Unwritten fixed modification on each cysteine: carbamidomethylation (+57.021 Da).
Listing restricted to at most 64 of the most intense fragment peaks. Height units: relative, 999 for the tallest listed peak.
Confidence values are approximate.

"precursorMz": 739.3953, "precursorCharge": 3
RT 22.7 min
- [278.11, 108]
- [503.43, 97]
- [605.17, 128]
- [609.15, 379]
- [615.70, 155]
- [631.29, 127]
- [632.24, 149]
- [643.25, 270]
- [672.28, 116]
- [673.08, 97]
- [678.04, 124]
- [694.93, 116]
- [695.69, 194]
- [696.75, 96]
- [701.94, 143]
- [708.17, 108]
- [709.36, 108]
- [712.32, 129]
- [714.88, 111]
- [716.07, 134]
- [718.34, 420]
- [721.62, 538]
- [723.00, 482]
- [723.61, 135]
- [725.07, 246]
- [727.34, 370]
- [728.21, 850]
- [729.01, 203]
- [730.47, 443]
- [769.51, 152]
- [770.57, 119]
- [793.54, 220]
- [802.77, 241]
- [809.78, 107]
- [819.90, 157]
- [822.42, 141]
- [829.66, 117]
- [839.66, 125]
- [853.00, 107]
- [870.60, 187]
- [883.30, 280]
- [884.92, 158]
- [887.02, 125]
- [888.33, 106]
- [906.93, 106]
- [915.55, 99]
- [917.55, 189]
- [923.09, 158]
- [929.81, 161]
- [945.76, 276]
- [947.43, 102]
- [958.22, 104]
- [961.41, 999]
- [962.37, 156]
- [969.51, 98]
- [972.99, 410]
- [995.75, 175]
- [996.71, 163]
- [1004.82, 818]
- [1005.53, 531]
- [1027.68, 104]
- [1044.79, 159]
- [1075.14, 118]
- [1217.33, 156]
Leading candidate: AHSSMVGVNLPQKAGGFLM[Oxidation]KK
Probability correct: 0.90
Mods: oxidation on M19; Chemical formula: C97H162N28O27S2; Theoretical neutral mass: 2215.1606 Da; Precursor mass error: +1.6 ppm; Explained intensity: 25%; Bond coverage: 6 of 20; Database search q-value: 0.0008; Organism: Rattus norvegicus; Stretches of unproven order: A1-H2, M5-V6, G7-V8, N9-Q12, K13-K21
Explained peaks:
721.62  y6-H2O
730.47  b15-H2O++
769.51  b8
802.77  y15++
917.55  y17++
961.41  y18++
995.75  y9
1004.82  y19++

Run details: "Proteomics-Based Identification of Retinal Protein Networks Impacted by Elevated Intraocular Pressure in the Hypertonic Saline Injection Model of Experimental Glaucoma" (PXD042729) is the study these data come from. Source species: Rattus norvegicus. Recorded for this sample: strain: Brown Norway; material: retina; health: ocular hypertension; treatment: hypertonic saline episcleral vein injection; time: 3 weeks after ocular hypertension. Peptides were produced with trypsin as the protease. Instrument: LTQ Orbitrap Velos. Low-resolution MS/MS; allow 0.5 m/z on fragment masses.